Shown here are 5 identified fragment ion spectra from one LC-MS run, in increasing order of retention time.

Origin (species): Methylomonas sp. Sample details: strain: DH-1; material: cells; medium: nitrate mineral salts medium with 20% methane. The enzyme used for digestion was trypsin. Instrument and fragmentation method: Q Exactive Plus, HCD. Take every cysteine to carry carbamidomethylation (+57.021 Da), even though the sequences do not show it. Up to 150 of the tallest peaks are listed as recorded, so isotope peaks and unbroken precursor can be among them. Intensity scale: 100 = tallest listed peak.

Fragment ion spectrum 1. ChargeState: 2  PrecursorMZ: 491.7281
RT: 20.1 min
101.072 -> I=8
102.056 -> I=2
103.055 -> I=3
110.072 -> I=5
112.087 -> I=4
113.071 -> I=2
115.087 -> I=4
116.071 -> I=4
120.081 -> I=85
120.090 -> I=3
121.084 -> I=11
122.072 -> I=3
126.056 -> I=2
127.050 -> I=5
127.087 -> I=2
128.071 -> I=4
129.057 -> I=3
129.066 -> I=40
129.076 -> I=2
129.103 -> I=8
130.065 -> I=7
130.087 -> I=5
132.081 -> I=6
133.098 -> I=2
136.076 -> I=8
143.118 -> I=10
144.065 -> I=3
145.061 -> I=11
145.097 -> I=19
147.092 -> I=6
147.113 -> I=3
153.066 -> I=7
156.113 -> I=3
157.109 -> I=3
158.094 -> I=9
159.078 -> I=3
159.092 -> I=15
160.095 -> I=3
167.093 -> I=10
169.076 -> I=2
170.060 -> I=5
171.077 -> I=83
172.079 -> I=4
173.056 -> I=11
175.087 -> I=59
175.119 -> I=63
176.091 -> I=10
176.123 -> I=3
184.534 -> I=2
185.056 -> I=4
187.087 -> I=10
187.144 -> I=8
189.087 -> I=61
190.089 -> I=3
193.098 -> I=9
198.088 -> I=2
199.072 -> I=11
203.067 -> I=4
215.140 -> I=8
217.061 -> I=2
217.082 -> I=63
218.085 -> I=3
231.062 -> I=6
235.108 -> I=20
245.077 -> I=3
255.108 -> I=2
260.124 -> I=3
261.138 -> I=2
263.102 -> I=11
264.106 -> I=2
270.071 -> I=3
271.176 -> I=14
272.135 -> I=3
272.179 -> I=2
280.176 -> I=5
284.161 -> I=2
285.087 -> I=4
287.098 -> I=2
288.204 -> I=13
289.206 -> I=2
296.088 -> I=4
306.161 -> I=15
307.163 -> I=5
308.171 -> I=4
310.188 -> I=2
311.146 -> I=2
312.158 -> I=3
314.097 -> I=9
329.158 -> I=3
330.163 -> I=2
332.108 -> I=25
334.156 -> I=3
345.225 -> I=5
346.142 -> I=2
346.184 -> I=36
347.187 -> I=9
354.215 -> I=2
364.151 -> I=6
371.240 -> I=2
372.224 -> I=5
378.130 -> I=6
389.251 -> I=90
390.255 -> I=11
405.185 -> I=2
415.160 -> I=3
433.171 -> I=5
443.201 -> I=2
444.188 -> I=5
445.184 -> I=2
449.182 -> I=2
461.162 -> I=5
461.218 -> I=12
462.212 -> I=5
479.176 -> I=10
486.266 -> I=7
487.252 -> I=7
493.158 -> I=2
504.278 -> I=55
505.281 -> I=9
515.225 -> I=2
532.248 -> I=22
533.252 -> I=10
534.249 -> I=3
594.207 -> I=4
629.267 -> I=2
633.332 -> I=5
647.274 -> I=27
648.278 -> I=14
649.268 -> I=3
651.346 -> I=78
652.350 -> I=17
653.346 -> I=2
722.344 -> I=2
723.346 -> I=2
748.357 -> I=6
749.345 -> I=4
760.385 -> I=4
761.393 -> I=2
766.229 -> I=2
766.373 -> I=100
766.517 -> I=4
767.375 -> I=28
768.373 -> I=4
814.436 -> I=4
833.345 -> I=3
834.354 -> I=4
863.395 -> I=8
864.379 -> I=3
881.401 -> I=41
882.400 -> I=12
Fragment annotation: 175.119 = y1 +R; 288.204 = y2 +I; 389.251 = y3 +T; 504.278 = y4 +D; 651.346 = y5 +F; 766.373 = y6 +D; 881.401 = y7 +D; 217.082 = b2 +TD; 332.108 = b3 +D; 479.176 = b4 +F; 594.207 = b5 +D; 157.109 = y1-H2O; 158.094 = y1-NH3; 271.176 = y2-NH3; 371.240 = y3-H2O; 372.224 = y3-NH3; 486.266 = y4-H2O; 487.252 = y4-NH3; 633.332 = y5-H2O; 748.357 = y6-H2O; 749.345 = y6-NH3; 863.395 = y7-H2O; 864.379 = y7-NH3; 199.072 = b2-H2O; 314.097 = b3-H2O; 461.162 = b4-H2O; 189.087 = a2; 187.144 = internal-TI-CO; 203.067 = internal-DD-CO; 215.140 = internal-TI; 231.062 = internal-DD; 235.108 = internal-DF-CO; 263.102 = internal-DF; 312.158 = internal-DTI-H2O; 330.163 = internal-DTI; 346.142 = internal-FDT-H2O; 364.151 = internal-FDT; 378.130 = internal-DDF; 493.158 = internal-DDFD; 112.087 = imm. R-NH3; 120.081 = imm. F; 121.084 = imm. F 13C; 176.123 = y1 13C; 190.089 = a2 13C; 218.085 = b2 13C; 264.106 = internal-DF 13C; 272.179 = y2-NH3 13C; 289.206 = y2 13C; 390.255 = y3 13C; 505.281 = y4 13C; 652.350 = y5 13C; 767.375 = y6 13C; 768.373 = y6 13C2; 882.400 = y7 13C
First choice: TDDFDTIR (prob. 99%)
Chemical formula: C41H63N11O17 | Observed mass: 981.442 Da

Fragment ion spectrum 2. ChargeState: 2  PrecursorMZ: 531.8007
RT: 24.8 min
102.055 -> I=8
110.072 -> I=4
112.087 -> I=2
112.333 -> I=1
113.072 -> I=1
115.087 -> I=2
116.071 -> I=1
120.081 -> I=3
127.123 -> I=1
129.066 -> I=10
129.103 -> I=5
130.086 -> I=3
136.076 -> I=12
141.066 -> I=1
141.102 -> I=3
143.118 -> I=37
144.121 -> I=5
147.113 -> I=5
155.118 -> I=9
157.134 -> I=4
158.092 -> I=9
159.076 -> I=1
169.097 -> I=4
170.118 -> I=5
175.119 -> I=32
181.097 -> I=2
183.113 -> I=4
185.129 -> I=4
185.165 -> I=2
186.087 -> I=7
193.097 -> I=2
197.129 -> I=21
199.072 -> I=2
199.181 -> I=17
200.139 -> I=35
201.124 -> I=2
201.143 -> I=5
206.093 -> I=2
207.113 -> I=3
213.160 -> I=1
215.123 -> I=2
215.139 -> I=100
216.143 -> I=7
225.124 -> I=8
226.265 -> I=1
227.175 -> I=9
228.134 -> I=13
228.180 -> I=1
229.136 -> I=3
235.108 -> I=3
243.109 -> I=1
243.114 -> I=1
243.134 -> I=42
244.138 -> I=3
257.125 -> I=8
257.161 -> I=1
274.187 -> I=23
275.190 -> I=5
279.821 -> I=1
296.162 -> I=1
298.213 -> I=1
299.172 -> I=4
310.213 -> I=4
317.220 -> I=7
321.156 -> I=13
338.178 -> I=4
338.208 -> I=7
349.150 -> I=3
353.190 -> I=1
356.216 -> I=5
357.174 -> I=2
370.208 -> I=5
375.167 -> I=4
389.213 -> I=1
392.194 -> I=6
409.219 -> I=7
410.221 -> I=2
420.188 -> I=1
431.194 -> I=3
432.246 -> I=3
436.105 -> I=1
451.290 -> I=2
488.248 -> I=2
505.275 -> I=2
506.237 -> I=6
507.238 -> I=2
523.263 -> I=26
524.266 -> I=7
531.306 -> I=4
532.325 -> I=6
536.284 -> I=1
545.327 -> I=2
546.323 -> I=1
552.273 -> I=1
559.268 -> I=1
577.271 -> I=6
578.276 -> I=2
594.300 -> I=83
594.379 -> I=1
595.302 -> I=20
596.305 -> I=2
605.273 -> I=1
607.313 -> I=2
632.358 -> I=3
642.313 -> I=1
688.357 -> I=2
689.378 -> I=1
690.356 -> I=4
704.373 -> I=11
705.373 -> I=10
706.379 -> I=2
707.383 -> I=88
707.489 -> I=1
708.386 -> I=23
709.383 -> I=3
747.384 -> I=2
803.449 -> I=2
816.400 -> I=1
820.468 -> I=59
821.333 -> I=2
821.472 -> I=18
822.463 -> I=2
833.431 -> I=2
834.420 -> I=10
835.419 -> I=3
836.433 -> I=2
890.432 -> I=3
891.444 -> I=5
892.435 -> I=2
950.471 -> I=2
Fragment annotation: 175.119 = y1 +R; 409.219 = y3 +AY; 523.263 = y4 +N; 594.300 = y5 +A; 707.383 = y6 +L; 820.468 = y7 +I; 243.134 = b2 +EI; 356.216 = b3 +I; 158.092 = y1-NH3; 321.156 = y2-NH3; 392.194 = y3-NH3; 506.237 = y4-NH3; 577.271 = y5-NH3; 690.356 = y6-NH3; 225.124 = b2-H2O; 338.208 = b3-H2O; 451.290 = b4-H2O; 102.055 = a1; 215.139 = a2; 157.134 = internal-LA-CO; 185.129 = internal-LA; 186.087 = internal-AN; 199.181 = internal-II-CO; 207.113 = internal-AY-CO; 227.175 = internal-II; 235.108 = internal-AY; 257.125 = internal-ANA; 298.213 = internal-ILA; 299.172 = internal-LAN; 349.150 = internal-NAY; 370.208 = internal-LANA; 420.188 = internal-ANAY; 112.087 = imm. R-NH3; 136.076 = imm. Y; 216.143 = a2 13C; 228.180 = internal-II 13C; 244.138 = b2 13C; 410.221 = y3 13C; 507.238 = y4-NH3 13C; 524.266 = y4 13C; 578.276 = y5-NH3 13C; 595.302 = y5 13C; 596.305 = y5 13C2; 708.386 = y6 13C; 709.383 = y6 13C2; 821.472 = y7 13C
First choice: EIILANAYR (prob. 99%)
Chemical formula: C48H79N13O14 | Observed mass: 1061.587 Da

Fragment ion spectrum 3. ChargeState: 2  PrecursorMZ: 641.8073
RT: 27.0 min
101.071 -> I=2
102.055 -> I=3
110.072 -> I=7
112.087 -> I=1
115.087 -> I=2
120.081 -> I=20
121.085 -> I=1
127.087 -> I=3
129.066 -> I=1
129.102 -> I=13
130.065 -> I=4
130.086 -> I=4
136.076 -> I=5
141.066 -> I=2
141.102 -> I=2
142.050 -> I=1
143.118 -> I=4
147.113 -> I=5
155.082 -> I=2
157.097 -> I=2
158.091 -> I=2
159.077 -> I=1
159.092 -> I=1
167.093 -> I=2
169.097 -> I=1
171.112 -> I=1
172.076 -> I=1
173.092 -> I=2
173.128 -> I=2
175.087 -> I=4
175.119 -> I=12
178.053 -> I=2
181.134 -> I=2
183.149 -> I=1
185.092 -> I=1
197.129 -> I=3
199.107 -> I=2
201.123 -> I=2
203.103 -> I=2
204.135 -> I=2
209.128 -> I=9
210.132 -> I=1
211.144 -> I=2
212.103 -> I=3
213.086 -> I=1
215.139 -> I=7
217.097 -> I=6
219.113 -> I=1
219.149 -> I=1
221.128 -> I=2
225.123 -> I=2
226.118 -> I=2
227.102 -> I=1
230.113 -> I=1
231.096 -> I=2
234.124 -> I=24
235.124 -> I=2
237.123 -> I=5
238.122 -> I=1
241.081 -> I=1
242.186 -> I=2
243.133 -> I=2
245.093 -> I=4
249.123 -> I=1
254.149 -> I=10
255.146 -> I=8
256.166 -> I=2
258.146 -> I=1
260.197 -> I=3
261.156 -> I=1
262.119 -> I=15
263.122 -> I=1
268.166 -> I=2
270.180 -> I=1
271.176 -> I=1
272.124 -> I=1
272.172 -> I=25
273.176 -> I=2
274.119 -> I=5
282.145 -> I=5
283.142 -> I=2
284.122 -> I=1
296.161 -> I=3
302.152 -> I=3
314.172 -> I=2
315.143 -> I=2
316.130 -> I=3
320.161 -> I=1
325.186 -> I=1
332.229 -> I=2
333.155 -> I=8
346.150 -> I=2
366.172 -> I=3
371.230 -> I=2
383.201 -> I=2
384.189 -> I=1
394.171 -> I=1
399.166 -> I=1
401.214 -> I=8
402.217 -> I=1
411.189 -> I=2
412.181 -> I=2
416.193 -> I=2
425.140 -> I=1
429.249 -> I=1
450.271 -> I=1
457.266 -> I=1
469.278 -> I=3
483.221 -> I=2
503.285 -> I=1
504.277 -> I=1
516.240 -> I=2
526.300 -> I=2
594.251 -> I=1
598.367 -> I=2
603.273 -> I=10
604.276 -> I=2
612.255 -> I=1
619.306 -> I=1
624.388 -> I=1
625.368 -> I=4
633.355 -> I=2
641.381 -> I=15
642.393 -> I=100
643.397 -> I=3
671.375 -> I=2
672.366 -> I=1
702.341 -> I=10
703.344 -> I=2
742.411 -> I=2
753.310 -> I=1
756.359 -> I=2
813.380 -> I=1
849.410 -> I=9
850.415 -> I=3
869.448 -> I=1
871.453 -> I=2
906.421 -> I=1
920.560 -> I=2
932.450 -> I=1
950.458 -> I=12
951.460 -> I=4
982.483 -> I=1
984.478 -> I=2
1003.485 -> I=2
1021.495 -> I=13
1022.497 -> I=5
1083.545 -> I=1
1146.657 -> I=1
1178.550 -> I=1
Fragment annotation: 175.119 = y1 +R; 272.172 = y2 +P; 401.214 = y3 +E; 516.240 = y4 +D; 603.273 = y5 +S; 702.341 = y6 +V; 849.410 = y7 +F; 950.458 = y8 +T; 1021.495 = y9 +A; 262.119 = b2 +NF; 333.155 = b3 +A; 158.091 = y1-NH3; 255.146 = y2-NH3; 383.201 = y3-H2O; 384.189 = y3-NH3; 932.450 = y8-H2O; 1003.485 = y9-H2O; 245.093 = b2-NH3; 315.143 = b3-H2O; 316.130 = b3-NH3; 416.193 = b4-H2O; 234.124 = a2; 155.082 = internal-AT-H2O; 173.092 = internal-AT; 199.107 = internal-EP-CO; 219.113 = internal-FA; 221.128 = internal-TF-CO; 227.102 = internal-EP; 249.123 = internal-TF; 302.152 = internal-FAT-H2O; 320.161 = internal-FAT; 102.055 = imm. E; 112.087 = imm. R-NH3; 120.081 = imm. F; 121.085 = imm. F 13C; 263.122 = b2 13C; 273.176 = y2 13C; 402.217 = y3 13C; 604.276 = y5 13C; 703.344 = y6 13C; 850.415 = y7 13C; 951.460 = y8 13C; 1022.497 = y9 13C
First choice: NFATFVSDEPR (prob. 99%)
Chemical formula: C57H83N15O19 | Observed mass: 1281.600 Da

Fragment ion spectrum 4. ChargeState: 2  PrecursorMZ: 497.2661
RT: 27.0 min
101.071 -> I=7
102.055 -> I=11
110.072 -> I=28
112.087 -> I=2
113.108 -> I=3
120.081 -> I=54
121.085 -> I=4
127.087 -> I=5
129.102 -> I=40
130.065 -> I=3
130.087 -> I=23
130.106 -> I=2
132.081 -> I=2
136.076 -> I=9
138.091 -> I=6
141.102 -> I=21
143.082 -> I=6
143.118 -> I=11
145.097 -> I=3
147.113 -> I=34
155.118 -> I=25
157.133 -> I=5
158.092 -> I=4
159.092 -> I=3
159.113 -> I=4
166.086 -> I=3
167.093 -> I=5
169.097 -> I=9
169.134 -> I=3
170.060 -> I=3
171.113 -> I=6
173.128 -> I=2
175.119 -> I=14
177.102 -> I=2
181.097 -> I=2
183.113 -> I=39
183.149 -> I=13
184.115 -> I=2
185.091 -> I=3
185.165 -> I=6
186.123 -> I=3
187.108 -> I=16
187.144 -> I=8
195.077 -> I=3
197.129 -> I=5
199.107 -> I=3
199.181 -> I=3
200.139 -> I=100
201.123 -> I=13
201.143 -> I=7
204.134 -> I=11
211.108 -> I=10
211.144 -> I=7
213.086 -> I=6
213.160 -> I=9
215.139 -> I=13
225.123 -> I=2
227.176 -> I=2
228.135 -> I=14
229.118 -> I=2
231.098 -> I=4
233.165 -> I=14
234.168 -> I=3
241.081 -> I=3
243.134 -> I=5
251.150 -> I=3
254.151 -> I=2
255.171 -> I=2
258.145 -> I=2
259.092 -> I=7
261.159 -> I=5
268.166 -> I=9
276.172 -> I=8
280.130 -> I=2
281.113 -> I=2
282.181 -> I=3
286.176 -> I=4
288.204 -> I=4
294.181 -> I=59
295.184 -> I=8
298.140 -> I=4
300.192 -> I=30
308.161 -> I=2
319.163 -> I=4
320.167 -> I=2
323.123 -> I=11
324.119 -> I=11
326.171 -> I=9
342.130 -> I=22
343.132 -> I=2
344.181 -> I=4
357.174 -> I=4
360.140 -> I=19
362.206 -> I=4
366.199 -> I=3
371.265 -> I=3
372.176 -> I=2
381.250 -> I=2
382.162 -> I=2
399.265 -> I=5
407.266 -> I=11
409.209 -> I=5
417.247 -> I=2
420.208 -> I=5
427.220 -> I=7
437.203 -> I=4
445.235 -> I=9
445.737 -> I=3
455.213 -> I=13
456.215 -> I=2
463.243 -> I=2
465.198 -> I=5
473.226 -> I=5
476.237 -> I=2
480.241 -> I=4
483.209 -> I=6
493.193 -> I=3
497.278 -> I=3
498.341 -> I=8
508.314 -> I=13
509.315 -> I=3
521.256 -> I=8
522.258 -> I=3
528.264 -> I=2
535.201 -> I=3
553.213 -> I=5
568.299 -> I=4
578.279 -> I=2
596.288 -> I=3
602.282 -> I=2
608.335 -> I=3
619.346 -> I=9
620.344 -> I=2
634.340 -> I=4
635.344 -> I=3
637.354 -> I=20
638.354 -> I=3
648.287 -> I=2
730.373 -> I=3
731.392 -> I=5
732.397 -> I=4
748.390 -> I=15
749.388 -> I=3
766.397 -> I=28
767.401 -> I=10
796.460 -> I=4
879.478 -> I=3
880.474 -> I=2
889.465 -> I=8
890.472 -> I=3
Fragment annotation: 147.113 = y1 +K; 294.181 = y2 +F; 407.266 = y3 +I; 508.314 = y4 +T; 637.354 = y5 +E; 766.397 = y6 +E; 879.478 = y7 +L; 228.135 = b2 +NL; 357.174 = b3 +E; 129.102 = y1-H2O; 130.087 = y1-NH3; 276.172 = y2-H2O; 619.346 = y5-H2O; 748.390 = y6-H2O; 211.108 = b2-NH3; 200.139 = a2; 326.171 = internal-ETI-H2O; 342.130 = internal-EET-H2O; 344.181 = internal-ETI; 360.140 = internal-EET; 362.206 = internal-TIF; 372.176 = internal-LEE; 473.226 = internal-LEET; 102.055 = imm. E; 120.081 = imm. F; 121.085 = imm. F 13C; 130.106 = y1-H2O 13C; 201.143 = a2 13C; 295.184 = y2 13C; 343.132 = internal-EET-H2O 13C; 509.315 = y4 13C; 620.344 = y5-H2O 13C; 638.354 = y5 13C; 749.388 = y6-H2O 13C; 767.401 = y6 13C; 880.474 = y7 13C
First choice: NLEETIFK (prob. 99%)
Chemical formula: C45H72N10O15 | Observed mass: 992.518 Da

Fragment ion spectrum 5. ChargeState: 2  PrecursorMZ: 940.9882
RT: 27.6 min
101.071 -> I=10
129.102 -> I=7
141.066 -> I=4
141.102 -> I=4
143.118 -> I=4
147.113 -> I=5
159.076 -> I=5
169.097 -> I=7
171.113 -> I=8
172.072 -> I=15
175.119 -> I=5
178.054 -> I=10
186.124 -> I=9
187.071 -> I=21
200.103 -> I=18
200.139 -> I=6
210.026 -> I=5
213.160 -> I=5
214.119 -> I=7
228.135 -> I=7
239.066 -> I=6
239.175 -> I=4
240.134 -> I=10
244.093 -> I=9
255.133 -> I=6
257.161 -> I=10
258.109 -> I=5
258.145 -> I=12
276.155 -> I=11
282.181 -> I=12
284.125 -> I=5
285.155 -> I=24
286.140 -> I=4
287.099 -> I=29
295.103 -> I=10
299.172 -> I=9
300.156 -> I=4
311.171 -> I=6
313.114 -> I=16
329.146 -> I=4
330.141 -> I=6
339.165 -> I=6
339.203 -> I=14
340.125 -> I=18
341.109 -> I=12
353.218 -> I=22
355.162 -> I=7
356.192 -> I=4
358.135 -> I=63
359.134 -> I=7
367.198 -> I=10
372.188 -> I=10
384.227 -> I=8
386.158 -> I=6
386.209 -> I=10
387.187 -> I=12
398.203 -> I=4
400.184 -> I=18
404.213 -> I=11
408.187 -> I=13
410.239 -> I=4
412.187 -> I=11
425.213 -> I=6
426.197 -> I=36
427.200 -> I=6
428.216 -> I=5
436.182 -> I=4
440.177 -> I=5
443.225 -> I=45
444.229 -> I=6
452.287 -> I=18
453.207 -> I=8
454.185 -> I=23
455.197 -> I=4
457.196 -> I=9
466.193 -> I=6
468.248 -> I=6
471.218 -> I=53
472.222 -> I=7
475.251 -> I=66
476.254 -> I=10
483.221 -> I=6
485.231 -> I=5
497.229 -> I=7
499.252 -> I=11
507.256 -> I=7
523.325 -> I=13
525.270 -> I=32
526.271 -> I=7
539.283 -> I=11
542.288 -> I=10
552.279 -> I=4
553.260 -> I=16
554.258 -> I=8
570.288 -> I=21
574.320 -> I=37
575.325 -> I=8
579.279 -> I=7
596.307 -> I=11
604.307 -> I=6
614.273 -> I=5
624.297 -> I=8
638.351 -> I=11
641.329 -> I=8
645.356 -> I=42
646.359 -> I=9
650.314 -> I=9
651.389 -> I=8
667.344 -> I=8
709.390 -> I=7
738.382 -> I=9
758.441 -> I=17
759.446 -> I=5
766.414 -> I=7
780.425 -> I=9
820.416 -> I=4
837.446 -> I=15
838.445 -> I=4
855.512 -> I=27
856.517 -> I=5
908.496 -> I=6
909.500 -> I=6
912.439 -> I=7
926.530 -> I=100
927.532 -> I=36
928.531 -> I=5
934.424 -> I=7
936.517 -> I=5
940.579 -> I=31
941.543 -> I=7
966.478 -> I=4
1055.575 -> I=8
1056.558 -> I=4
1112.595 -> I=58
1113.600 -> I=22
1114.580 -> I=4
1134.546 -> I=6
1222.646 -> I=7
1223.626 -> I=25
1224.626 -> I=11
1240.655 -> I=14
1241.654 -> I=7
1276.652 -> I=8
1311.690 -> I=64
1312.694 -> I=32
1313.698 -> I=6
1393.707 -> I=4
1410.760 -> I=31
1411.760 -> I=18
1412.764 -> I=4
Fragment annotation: 147.113 = y1 +K; 276.155 = y2 +E; 404.213 = y3 +Q; 475.251 = y4 +A; 574.320 = y5 +V; 645.356 = y6 +A; 758.441 = y7 +L; 926.530 = y9 +PA; 1055.575 = y10 +E; 1112.595 = y11 +G; 1240.655 = y12 +Q; 1311.690 = y13 +A; 1410.760 = y14 +V; 187.071 = b2 +AD; 244.093 = b3 +G; 358.135 = b4 +N; 471.218 = b5 +I; 570.288 = b6 +V; 641.329 = b7 +A; 129.102 = y1-H2O; 258.145 = y2-H2O; 387.187 = y3-NH3; 909.500 = y9-NH3; 1222.646 = y12-H2O; 1223.626 = y12-NH3; 340.125 = b4-H2O; 341.109 = b4-NH3; 453.207 = b5-H2O; 552.279 = b6-H2O; 553.260 = b6-NH3; 624.297 = b7-NH3; 159.076 = a2; 330.141 = a4; 443.225 = a5; 141.102 = internal-PA-CO; 143.118 = internal-VA-CO; 169.097 = internal-PA; 171.113 = internal-VA; 172.072 = internal-GN; 200.103 = internal-AQ; 200.139 = internal-NI-CO; 213.160 = internal-IV; 228.135 = internal-NI; 258.109 = internal-QE; 282.181 = internal-PAL; 284.125 = internal-GEP; 285.155 = internal-GNI; 287.099 = internal-DGN; 299.172 = internal-VAQ; 329.146 = internal-AQE; 353.218 = internal-PALA; 355.162 = internal-GEPA; 356.192 = internal-VAQG; 384.227 = internal-GNIV; 400.184 = internal-DGNI; 428.216 = internal-VAQE; 452.287 = internal-PALAV; 523.325 = internal-PALAVA; 101.071 = imm. Q; 444.229 = a5 13C; 472.222 = b5 13C; 476.254 = y4 13C; 554.258 = b6-NH3 13C; 575.325 = y5 13C; 646.359 = y6 13C; 759.446 = y7 13C; 927.532 = y9 13C; 928.531 = y9 13C2; 1113.600 = y11 13C; 1224.626 = y12-NH3 13C; 1241.654 = y12 13C; 1312.694 = y13 13C; 1313.698 = y13 13C2; 1411.760 = y14 13C; 1412.764 = y14 13C2
First choice: ADGNIVAQGEPALAVAQEK (prob. 99%)
Chemical formula: C80H133N23O29 | Observed mass: 1879.962 Da